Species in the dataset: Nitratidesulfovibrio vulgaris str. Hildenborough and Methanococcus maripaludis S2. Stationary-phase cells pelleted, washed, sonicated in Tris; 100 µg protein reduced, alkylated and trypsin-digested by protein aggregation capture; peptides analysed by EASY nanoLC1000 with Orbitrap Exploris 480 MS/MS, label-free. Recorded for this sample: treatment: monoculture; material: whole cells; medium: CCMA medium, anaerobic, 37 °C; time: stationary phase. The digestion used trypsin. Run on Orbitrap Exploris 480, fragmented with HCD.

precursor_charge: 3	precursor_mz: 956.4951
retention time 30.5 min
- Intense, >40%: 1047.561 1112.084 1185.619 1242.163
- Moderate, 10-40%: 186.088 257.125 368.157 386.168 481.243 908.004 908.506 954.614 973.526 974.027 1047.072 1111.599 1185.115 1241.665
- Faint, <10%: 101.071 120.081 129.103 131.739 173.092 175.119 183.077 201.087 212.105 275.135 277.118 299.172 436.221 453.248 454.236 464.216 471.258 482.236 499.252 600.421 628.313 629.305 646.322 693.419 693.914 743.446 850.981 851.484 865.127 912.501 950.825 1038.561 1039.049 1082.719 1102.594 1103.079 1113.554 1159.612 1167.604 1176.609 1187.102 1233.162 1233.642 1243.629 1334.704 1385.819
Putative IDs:
1. EAGQLFEFMNSEVSSEKPKEAIIKR, probability 0.99
Mods: none | Elemental formula: C126H203N33O41S | Monoisotopic mass: 2866.4535 Da | Error: +3.5 ppm | Explained intensity: 45% | Species: Methanococcus maripaludis | Order not fixed by the main ion series: E1-A2, G3-Q4, S11-V13, S14-E16, P18-E20, A21-K24
Assignments:
- 974.027: y(17)(2+) M+1
- 1185.115: y(20)(2+)
- 368.157: b(4)-H2O
- 1047.072: y(18)(2+)
- 908.506: y(16)(2+) M+1
- 954.614: y(8)
- 257.125: internal-AGQ
- 973.526: y(17)(2+)
- 481.243: b(5)-H2O
- 386.168: b(4)
- 908.004: y(16)(2+)
- 1241.665: y(21)(2+)
- 499.252: b(5)
- 175.119: y(1)
- 1103.079: y(19)-NH3(2+)
- 851.484: y(15)(2+) M+1
- 1385.819: y(12)
- 183.077: b(2)-H2O
- 1176.609: y(20)-NH3(2+)
- 850.981: y(15)(2+)
- 950.825: parent-NH3(3+)
- 471.258: a(5)
- 299.172: internal-GQL
- 201.087: b(2)
- 1082.719: y(9)
- 173.092: a(2)
- 628.313: b(6)-H2O
- 600.421: y(5)
- 646.322: b(6)
- 120.081: immonium F
- 693.419: y(12)(2+)
- 101.071: immonium Q